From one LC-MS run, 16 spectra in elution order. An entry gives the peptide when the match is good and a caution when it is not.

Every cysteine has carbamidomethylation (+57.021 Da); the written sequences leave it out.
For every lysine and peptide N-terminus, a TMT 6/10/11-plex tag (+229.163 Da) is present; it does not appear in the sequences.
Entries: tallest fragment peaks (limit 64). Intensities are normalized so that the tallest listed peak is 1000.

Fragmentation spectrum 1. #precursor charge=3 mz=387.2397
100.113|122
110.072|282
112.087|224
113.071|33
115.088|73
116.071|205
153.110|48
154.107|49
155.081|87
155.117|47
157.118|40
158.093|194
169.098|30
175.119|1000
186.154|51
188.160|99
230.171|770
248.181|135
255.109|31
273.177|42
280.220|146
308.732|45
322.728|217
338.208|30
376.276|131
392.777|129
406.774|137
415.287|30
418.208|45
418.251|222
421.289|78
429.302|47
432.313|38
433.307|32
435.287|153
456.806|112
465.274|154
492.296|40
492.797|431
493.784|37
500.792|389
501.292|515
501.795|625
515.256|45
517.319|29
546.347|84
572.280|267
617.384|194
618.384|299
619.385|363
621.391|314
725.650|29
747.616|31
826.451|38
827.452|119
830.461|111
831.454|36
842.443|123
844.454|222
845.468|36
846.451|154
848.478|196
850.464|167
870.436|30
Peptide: KGPAGDR at M+1
Confidence: 0.99
Formula: C44[13C]8H89N13[15N]2O14 | Share of listed intensity explained: 34% | Bond coverage: 6 of 6 | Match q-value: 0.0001
Ions assigned: 112.087 imm. R-17 | 158.093 y_1-17 | 175.119 y_1 | 230.171 tag ion | 322.728 b_2(2+) | 406.774 b_4(2+) | 418.208 y_4 | 435.287 b_5(2+) | 492.797 b_6(2+) | 515.256 y_5 | 572.280 y_6

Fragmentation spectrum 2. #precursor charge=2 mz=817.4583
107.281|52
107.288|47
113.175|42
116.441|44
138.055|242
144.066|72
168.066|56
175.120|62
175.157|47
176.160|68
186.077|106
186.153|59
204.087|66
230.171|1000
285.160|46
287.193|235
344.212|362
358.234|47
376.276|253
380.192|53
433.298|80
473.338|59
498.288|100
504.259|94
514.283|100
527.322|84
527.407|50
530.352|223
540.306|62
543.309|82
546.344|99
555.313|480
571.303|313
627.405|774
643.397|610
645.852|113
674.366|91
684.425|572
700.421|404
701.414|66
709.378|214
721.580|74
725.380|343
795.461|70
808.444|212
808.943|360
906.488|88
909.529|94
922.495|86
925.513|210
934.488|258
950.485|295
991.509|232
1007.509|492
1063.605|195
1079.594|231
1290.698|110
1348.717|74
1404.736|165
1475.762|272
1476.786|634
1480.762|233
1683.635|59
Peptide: GGPGGP(ox)GPQGPPGK
Confidence: 0.60
Other contenders: GGP(ox)GGPGPQGPPGK (prob. 0.10)
Too few site-determining ions to place the modification firmly.
Ions assigned for the first candidate: 230.171 tag ion | 287.193 b_1 | 344.212 b_2 | 376.276 y_1 | 380.192 int(PQGP) | 433.298 y_2 | 498.288 b_4 | 530.352 y_3 | 540.306 y_9(2+) | 555.313 b_5 | 627.405 y_4 | 645.852 y_12(2+) | 674.366 y_13(2+) | 684.425 y_5 | 725.380 b_7 | 795.461 y_6-17 | 808.444 p-18(2+) | 808.943 p-17(2+) | 909.529 y_7 | 922.495 a_9 | 950.485 b_9 | 1007.509 b_10 | 1079.594 y_9 | 1290.698 y_12

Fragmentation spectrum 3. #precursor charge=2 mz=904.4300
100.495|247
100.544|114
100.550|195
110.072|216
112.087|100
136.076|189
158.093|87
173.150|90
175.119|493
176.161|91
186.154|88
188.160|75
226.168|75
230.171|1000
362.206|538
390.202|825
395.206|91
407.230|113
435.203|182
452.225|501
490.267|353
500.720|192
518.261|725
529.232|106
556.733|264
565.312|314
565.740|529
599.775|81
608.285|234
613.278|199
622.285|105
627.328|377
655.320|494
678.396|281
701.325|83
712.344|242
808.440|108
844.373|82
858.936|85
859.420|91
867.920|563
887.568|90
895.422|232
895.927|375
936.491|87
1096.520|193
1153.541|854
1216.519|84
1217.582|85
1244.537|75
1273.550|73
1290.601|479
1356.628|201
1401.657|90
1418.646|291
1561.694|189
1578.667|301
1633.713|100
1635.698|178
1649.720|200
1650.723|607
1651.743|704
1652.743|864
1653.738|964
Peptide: no reliable match

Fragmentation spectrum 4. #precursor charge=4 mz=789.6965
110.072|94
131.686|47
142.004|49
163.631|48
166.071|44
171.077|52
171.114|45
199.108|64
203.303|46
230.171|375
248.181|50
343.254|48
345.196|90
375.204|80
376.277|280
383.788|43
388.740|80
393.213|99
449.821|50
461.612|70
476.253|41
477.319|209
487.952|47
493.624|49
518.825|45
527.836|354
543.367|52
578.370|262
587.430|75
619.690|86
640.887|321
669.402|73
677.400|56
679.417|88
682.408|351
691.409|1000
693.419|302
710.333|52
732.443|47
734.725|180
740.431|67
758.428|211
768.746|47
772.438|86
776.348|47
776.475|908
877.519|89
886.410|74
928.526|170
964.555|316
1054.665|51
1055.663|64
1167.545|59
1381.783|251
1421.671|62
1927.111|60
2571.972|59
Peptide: KPAPTTPETPPPTTSEVSTPTTTK at M+2
Confidence: 0.90
Formula: C131[13C]12H236N29[15N]3O46 | Share of listed intensity explained: 63% | Bond coverage: 11 of 23 | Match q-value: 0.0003
Ions assigned: 171.114 int(PT-28) | 199.108 int(PT) | 230.171 tag ion | 376.277 y_1 | 388.740 y_5(2+) | 393.213 int(TPPP) | 477.319 y_2 | 518.825 b_6-18(2+) | 527.836 b_6(2+) | 578.370 y_3 | 587.430 b_1 | 640.887 b_8(2+) | 679.417 y_4 | 682.408 b_9-18(2+) | 691.409 b_9(2+) | 776.475 y_5 | 877.519 y_6 | 964.555 y_7 | 1054.665 b_6 | 1055.663 b_6 M+1

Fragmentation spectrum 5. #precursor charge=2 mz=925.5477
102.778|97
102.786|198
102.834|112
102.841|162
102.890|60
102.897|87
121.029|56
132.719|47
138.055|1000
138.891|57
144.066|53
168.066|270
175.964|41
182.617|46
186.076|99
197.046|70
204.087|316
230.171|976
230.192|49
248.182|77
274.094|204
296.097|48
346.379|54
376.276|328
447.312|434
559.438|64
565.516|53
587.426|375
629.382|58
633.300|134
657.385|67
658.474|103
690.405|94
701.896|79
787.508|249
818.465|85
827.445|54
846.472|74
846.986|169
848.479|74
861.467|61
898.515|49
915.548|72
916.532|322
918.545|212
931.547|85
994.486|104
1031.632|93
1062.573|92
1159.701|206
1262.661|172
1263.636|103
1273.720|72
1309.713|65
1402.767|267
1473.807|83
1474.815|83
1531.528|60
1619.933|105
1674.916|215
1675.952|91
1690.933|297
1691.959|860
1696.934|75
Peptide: KAEMLQNEAK at M+1
Confidence: 0.99
Formula: C72[13C]12H144N17[15N]3O23S | Share of listed intensity explained: 43% | Bond coverage: 9 of 9 | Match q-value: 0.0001
Ions assigned: 230.171 tag ion | 376.276 y_1 | 447.312 y_2 | 559.438 a_1 | 587.426 b_1 | 658.474 b_2 | 690.405 y_4 | 701.896 b_8(2+) | 787.508 b_3 | 818.465 y_5 | 916.532 p-17(2+) | 918.545 b_4 | 931.547 y_6 | 1031.632 b_5 | 1062.573 y_7 | 1159.701 b_6 | 1262.661 y_9 | 1273.720 b_7 | 1402.767 b_8 | 1473.807 b_9 | 1474.815 b_9 M+1

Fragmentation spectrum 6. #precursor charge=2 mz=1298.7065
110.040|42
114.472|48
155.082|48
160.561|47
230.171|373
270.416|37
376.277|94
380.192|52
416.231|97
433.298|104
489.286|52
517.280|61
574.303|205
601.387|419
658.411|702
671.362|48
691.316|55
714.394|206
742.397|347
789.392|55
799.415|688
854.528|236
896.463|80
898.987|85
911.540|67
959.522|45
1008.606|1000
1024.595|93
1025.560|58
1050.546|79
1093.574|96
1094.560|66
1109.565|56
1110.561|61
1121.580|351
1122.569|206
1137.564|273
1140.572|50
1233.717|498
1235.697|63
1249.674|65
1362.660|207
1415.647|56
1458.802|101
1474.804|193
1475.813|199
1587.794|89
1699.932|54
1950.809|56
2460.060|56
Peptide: GETGPAGPAGPVGPVGARGPAGPQGPR at M+3
Confidence: 0.85
Formula: C109[13C]4H182N35[15N]O34 | Share of listed intensity explained: 32% | Bond coverage: 8 of 26 | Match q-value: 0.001
Ions assigned: 230.171 tag ion | 380.192 int(PQGP) | 416.231 b_2 | 489.286 a_3 | 517.280 b_3 | 574.303 b_4 | 671.362 b_5 | 714.394 a_6 | 742.397 b_6 | 799.415 b_7 | 896.463 b_8 | 898.987 b_19-18(2+) | 1121.580 b_11

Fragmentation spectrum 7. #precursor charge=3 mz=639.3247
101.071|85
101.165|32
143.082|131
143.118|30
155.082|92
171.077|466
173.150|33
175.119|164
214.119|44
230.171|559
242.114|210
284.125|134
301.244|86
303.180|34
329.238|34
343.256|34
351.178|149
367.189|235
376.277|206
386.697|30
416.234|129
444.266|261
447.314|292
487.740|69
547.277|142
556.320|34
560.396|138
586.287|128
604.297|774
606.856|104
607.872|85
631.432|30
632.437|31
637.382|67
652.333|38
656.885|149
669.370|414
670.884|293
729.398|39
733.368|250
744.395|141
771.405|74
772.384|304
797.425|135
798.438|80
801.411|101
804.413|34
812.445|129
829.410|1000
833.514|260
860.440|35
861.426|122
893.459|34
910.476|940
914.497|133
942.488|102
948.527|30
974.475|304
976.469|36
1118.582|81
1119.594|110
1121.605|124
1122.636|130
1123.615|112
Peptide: GEMGPAGIP(ox)GAP(ox)GLM(ox)GAR
Confidence: 0.75
Ions assigned: 175.119 y_1 | 230.171 tag ion | 242.114 int(P(ox)GA) | 303.180 y_3 | 367.189 y_7(2+) | 416.234 b_2 | 487.740 y_10(2+) | 547.277 b_3 | 556.320 y_6-64 | 586.287 b_4-18 | 604.297 b_4 | 669.370 y_7-64 | 733.368 y_7 | 744.395 a_6 | 772.384 b_6 | 797.425 y_9-64 | 801.411 a_7 | 804.413 y_8 | 829.410 b_7 | 861.426 y_9 | 910.476 y_10-64 | 914.497 a_8 | 942.488 b_8 | 974.475 y_10

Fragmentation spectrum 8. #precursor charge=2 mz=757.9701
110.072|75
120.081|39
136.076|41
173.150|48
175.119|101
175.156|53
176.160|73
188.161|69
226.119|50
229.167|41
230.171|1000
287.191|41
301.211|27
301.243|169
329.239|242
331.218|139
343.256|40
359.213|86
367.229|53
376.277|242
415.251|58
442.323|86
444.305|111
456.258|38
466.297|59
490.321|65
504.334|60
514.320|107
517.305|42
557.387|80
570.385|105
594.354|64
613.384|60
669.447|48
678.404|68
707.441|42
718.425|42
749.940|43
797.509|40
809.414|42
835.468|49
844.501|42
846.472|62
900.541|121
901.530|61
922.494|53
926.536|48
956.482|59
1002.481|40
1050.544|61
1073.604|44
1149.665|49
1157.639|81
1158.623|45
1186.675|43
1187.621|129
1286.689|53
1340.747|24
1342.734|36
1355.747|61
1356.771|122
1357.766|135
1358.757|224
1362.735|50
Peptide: VIQVQEVNK
Confidence: 0.99
Formula: C62[13C]8H121N15[15N]2O19 | Precursor error: +1.5 ppm | Share of listed intensity explained: 39% | Bond coverage: 8 of 8 | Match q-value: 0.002
Ions assigned: 230.171 tag ion | 301.243 a_1 | 329.239 b_1 | 376.277 y_1 | 442.323 b_2 | 490.321 y_2 | 570.385 b_3 | 669.447 b_4 | 718.425 y_4 | 797.509 b_5 | 846.472 y_5 | 926.536 b_6 | 1073.604 y_7

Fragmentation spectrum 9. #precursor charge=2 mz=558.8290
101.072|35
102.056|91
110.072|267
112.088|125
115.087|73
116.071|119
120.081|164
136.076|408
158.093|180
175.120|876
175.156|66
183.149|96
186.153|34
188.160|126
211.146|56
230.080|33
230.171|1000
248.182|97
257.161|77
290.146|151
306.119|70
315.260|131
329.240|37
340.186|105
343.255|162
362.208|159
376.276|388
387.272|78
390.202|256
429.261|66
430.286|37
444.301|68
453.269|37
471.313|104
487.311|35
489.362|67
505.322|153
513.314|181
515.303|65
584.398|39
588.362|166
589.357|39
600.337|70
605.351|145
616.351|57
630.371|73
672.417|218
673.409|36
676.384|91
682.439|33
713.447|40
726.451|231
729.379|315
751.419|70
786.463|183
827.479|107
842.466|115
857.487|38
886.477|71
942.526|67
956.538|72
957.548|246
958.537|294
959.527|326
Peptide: CPLELVR at M+1
Confidence: 0.90
Formula: C46[13C]4H87N12[15N]O13S | Share of listed intensity explained: 39% | Bond coverage: 5 of 6 | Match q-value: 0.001
Ions assigned: 102.056 imm. E | 112.088 imm. R-17 | 158.093 y_1-17 | 175.120 y_1 | 230.171 tag ion | 257.161 y_2-17 | 340.186 int(PLE) | 362.208 a_1 | 387.272 y_3 | 390.202 b_1 | 453.269 int(PLEL) | 600.337 b_3 | 726.451 y_6 | 729.379 b_4 | 842.466 b_5

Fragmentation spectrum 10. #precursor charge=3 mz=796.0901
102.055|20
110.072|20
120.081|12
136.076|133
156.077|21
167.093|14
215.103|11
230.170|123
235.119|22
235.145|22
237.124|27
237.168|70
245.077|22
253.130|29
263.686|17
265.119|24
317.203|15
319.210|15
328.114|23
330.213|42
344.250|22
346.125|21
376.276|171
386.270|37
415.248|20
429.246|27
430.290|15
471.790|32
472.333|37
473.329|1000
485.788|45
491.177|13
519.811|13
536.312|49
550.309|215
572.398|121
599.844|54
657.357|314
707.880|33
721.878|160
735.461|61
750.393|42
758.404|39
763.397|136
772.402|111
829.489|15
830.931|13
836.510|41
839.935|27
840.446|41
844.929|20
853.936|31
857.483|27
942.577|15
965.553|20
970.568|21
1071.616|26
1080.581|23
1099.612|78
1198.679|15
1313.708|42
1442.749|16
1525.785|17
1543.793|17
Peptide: no peptide assigned

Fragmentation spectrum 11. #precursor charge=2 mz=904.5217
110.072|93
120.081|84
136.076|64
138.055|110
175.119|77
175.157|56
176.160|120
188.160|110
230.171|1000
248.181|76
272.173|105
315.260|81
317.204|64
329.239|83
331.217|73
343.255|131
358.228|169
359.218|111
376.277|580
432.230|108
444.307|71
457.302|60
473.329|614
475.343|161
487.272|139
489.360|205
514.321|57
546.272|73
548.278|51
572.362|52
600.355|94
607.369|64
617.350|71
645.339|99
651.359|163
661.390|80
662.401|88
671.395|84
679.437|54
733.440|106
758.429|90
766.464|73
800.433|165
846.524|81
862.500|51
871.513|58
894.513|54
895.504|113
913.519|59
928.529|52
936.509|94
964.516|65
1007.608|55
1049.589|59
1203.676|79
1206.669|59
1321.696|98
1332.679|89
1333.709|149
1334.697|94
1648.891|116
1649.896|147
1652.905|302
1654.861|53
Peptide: EQLAELQSGFVK at M+1
Confidence: 0.90
Formula: C76[13C]8H137N17[15N]2O24 | Share of listed intensity explained: 39% | Bond coverage: 10 of 11
Ions assigned: 120.081 imm. F | 230.171 tag ion | 331.217 a_1 | 359.218 b_1 | 376.277 y_1 | 475.343 y_2 | 487.272 b_2 | 572.362 a_3 | 600.355 b_3 | 662.401 y_4-17 | 671.395 b_4 | 679.437 y_4 | 766.464 y_5 | 800.433 b_5 | 894.513 y_6 | 895.504 p-17(2+) | 913.519 b_6 | 1007.608 y_7 | 1332.679 b_10

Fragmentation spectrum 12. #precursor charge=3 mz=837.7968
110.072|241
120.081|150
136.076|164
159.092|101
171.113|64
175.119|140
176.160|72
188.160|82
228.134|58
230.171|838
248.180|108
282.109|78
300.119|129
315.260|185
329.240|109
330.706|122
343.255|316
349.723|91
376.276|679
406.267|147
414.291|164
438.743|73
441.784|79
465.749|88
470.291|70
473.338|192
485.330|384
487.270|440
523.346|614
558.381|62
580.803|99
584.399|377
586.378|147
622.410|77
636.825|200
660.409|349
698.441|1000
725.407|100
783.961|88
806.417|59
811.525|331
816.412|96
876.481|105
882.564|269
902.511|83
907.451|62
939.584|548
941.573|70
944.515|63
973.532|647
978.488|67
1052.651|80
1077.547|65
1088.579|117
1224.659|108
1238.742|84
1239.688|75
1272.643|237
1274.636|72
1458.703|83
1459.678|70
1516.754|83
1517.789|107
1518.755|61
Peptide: IAAVNLAGIGEPSDPSEHFK at M+1
Confidence: 0.99
Formula: C107[13C]8H182N26[15N]2O34 | Share of listed intensity explained: 72% | Bond coverage: 15 of 19 | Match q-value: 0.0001
Ions assigned: 110.072 imm. H | 120.081 imm. F | 171.113 int(AV) | 228.134 int(NL) | 230.171 tag ion | 282.109 int(PSD-18) | 300.119 int(PSD) | 315.260 a_1 | 330.706 y_3(2+) | 343.255 b_1 | 376.276 y_1 | 414.291 b_2 | 438.743 y_5(2+) | 485.330 b_3 | 487.270 y_6(2+) | 523.346 y_2 | 584.399 b_4 | 636.825 y_9(2+) | 660.409 y_3 | 698.441 b_5 | 811.525 b_6 | 876.481 y_5 | 882.564 b_7 | 939.584 b_8 | 973.532 y_6 | 1238.742 b_11 | 1272.643 y_9 | 1458.703 y_11

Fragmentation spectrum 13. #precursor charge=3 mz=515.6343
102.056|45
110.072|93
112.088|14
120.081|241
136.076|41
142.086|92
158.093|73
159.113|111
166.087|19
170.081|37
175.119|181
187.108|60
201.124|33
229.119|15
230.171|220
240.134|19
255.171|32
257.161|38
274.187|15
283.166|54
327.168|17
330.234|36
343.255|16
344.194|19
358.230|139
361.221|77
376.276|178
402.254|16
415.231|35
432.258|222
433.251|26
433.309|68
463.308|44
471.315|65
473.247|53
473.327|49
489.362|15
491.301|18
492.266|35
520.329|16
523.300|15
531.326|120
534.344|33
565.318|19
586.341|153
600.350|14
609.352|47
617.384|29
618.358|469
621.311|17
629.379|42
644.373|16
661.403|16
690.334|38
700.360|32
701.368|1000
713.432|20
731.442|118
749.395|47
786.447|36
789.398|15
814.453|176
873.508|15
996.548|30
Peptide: QIDDILSVASVR
Confidence: 0.99
Formula: C64[13C]4H118N17[15N]O22 | Precursor error: +2.5 ppm | Share of listed intensity explained: 67% | Bond coverage: 11 of 11 | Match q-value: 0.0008
Ions assigned: 112.088 imm. R-17 | 158.093 y_1-17 | 159.113 int(SV-28) | 175.119 y_1 | 187.108 int(SV) | 201.124 int(LS) | 229.119 int(ID) | 230.171 tag ion | 257.161 y_2-17 | 274.187 y_2 | 330.234 a_1 | 344.194 y_3-17 | 358.230 b_1 | 361.221 y_3 | 415.231 y_4-17 | 432.258 y_4 | 471.315 b_2 | 531.326 y_5 | 586.341 b_3 | 600.350 y_6-18 | 618.358 y_6 | 701.368 b_4 | 713.432 y_7-18 | 731.442 y_7 | 814.453 b_5

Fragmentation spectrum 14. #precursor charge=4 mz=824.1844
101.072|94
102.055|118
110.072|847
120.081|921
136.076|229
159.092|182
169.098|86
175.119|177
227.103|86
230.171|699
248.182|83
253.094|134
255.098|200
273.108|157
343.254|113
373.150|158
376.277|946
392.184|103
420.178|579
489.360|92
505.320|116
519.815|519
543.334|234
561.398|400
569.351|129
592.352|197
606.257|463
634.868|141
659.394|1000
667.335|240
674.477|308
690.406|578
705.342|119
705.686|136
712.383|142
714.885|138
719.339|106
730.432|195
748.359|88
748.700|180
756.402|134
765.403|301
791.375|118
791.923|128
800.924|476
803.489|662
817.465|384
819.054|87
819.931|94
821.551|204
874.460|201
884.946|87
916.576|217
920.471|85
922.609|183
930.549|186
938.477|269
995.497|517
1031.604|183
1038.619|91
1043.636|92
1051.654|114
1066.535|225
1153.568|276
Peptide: LEFALLFLVFDEN(deam)ESWYLDDNIK at M+1
Confidence: 0.35
Other contenders: LEFALLFLVFDENESWYLDDN(deam)IK at M+1 (prob. 0.20)
Ions assigned for the first candidate: 102.055 imm. E | 120.081 imm. F | 136.076 imm. Y | 159.092 imm. W | 230.171 tag ion | 343.254 b_1 | 376.277 y_1 | 392.184 int(YLD) | 489.360 y_2 | 690.406 b_4 | 803.489 b_5 | 916.576 b_6

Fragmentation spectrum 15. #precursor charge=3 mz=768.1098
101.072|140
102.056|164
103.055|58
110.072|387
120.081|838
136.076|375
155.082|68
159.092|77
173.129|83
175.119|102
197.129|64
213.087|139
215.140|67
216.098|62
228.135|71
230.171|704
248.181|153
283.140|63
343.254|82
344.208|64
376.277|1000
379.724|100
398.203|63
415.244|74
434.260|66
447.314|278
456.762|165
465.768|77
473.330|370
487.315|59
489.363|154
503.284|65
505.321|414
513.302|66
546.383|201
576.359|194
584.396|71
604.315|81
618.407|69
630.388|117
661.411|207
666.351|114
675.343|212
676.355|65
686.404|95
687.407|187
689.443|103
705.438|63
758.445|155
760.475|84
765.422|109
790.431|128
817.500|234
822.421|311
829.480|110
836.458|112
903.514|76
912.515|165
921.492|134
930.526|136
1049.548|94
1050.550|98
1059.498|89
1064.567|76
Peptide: GFPVGAATLVDEVGVDVAK
Confidence: 0.99
Formula: C99[13C]8H174N22[15N]2O31 | Precursor error: +3.9 ppm | Share of listed intensity explained: 45% | Bond coverage: 12 of 18 | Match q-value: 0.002
Ions assigned: 102.056 imm. E | 120.081 imm. F | 228.135 int(VGA) | 230.171 tag ion | 376.277 y_1 | 434.260 b_2 | 447.314 y_2 | 513.302 b_3-18 | 546.383 y_3 | 630.388 b_4 | 661.411 y_4 | 687.407 b_5 | 758.445 b_6 | 760.475 y_5 | 817.500 y_6 | 829.480 b_7 | 912.515 b_8-18 | 930.526 b_8

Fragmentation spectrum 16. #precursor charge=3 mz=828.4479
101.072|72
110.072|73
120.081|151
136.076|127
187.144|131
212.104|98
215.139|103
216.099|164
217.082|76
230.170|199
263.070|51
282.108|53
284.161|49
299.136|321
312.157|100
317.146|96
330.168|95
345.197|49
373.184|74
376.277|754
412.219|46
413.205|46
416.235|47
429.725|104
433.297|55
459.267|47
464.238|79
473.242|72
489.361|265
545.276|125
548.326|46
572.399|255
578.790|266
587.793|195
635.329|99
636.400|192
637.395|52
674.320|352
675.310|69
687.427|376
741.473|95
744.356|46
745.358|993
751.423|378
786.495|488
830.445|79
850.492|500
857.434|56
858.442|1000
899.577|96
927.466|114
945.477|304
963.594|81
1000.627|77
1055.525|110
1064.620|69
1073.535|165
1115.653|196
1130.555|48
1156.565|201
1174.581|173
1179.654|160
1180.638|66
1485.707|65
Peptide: MRHGFSGIPITETGTM(ox)GSK at M+2
Confidence: 0.25
Ions assigned: 110.072 imm. H | 120.081 imm. F | 230.170 tag ion | 376.277 y_1 | 429.725 b_5(2+) | 464.238 b_6-18(2+) | 473.242 b_6(2+) | 578.790 y_9(2+) | 635.329 y_10(2+) | 857.434 b_14(2+) | 858.442 b_5 | 927.466 b_6-18 | 945.477 b_6 | 1055.525 y_8 | 1156.565 y_9

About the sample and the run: Source species: Homo sapiens. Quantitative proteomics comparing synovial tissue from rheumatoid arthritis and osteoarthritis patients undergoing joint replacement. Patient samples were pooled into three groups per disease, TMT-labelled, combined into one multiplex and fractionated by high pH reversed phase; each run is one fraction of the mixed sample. Sample details: run type: fraction series; material: synovial tissue; mixed groups: rheumatoid arthritis pools and osteoarthritis pools; extract: high pH reversed-phase peptide fraction. Protease used: trypsin. Data were collected with HCD fragmentation on Q Exactive.